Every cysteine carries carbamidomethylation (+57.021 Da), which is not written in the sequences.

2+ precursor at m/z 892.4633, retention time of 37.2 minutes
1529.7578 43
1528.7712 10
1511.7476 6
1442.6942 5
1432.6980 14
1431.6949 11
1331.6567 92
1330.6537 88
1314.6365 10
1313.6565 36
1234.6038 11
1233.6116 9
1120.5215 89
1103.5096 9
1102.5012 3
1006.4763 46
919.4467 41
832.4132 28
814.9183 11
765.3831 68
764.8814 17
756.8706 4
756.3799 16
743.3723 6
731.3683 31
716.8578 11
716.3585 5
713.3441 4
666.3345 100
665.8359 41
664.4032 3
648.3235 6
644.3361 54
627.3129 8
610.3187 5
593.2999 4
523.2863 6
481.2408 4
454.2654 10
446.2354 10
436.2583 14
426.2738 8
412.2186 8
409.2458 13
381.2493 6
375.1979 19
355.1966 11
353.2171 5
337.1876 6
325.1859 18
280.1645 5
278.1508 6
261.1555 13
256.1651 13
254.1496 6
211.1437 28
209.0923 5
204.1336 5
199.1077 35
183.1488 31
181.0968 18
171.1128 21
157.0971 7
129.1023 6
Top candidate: VGVPTPINSSTSPTANGGK
Assignment confidence: high, 99%
Competing matches: none found
Mods: none | Calculated monoisotopic mass: 1782.9112 Da | Explained intensity: 71% | Bond coverage: 15 of 18 | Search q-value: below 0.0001 | Source protein: Protein phosphatase PP2A regulatory subunit B (SMACR_04241, A0A8S8ZUE0) | Protein positions: 404-422 | Protein's organism: Sordaria macrospora | Neutral mass: 1782.912 Da
Peak identities: 129.1023 [a2], 157.0971 [b2], 171.1128 [int(PT-CO)], 181.0968 [int(PT-H2O)], 183.1488 [int(PI-CO)], 199.1077 [int(PT)], 204.1336 [y2], 211.1437 [int(PI)], 254.1496 [int(GVP)], 256.1651 [b3], 261.1555 [y3], 325.1859 [int(PIN)], 353.2171 [b4], 355.1966 [int(GVPT)], 375.1979 [y4], 409.2458 [int(PTPI)], 412.2186 [int(PINS)], 426.2738 [a5], 436.2583 [b5-H2O], 446.2354 [y5], 454.2654 [b5], 523.2863 [int(PTPIN)], 610.3187 [int(PTPINS)], 627.3129 [y7-NH3], 644.3361 [y7], 664.4032 [b7], 665.8359 [y14²⁺], 716.3585 [y15²⁺], 731.3683 [y8], 764.8814 [y16²⁺], 832.4132 [y9], 919.4467 [y10], 1006.4763 [y11], 1102.5012 [y12-H2O], 1120.5215 [y12], 1233.6116 [y13], 1330.6537 [y14], 1331.6567 [y14 13C], 1431.6949 [y15], 1432.6980 [y15 13C], 1511.7476 [y16-NH3], 1528.7712 [y16]

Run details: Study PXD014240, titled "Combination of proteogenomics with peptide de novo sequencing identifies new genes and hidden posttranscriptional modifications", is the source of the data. Material from Sordaria macrospora was analysed. Experimental condition: strain: R19027 (wild type); genotype: wild type; genome: PRJNA391581; material: mycelium; time: 7 days; medium: BMM liquid medium; method: trypsin digestion, pH 8. Enzymatic digestion was performed using trypsin.